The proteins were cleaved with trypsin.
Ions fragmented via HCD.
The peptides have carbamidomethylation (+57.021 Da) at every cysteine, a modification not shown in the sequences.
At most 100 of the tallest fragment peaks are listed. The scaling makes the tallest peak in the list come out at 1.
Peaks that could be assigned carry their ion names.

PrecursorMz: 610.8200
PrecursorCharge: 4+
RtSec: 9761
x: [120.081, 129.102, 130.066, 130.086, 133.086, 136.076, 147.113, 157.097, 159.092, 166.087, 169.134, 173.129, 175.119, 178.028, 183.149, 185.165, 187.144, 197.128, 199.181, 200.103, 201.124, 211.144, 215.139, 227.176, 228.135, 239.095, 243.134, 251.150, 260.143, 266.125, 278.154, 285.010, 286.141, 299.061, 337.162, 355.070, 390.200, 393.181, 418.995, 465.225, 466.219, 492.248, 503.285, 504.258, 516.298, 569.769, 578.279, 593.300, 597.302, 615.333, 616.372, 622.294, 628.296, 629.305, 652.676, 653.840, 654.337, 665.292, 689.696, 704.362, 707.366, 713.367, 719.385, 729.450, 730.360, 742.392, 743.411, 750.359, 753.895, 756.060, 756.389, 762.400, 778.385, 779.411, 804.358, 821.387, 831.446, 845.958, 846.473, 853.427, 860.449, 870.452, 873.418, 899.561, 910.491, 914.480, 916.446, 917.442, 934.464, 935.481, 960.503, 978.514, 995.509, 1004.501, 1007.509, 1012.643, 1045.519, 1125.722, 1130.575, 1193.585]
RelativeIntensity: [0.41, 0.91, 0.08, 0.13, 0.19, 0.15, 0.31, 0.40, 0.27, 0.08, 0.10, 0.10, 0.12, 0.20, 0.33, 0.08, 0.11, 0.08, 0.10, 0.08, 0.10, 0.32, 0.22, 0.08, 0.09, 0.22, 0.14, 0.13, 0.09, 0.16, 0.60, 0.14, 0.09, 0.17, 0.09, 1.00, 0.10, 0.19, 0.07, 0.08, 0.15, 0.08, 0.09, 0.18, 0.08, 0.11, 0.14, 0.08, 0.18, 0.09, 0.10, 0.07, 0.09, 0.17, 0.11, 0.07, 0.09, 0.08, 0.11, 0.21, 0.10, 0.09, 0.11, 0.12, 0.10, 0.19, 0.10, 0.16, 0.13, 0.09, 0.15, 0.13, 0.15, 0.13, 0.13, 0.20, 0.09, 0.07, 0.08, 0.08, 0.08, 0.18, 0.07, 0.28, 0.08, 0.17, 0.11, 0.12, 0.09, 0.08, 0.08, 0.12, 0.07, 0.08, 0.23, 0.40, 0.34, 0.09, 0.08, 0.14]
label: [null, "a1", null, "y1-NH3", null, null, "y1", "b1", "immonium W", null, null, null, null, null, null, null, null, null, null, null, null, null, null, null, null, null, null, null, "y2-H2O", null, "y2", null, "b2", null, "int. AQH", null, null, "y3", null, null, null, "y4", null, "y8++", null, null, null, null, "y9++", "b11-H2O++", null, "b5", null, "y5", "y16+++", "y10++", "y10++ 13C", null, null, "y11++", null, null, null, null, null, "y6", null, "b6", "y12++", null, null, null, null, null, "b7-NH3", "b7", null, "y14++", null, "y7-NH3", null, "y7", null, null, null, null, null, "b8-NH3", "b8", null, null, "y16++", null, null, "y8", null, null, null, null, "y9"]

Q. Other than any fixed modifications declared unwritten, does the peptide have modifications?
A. Yes. To be listed: carbamylation on the N-terminus.

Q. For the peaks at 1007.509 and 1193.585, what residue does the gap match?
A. For a gap of 186.076, the match is tryptophan (W), with residue mass 186.079.

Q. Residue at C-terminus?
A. It is lysine (K).

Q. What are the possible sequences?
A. [Carbamyl]-LEAQHQALVTLWHQLHVDMK - very high

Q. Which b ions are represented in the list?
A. b1, b2, b5, b6, b7 and b8.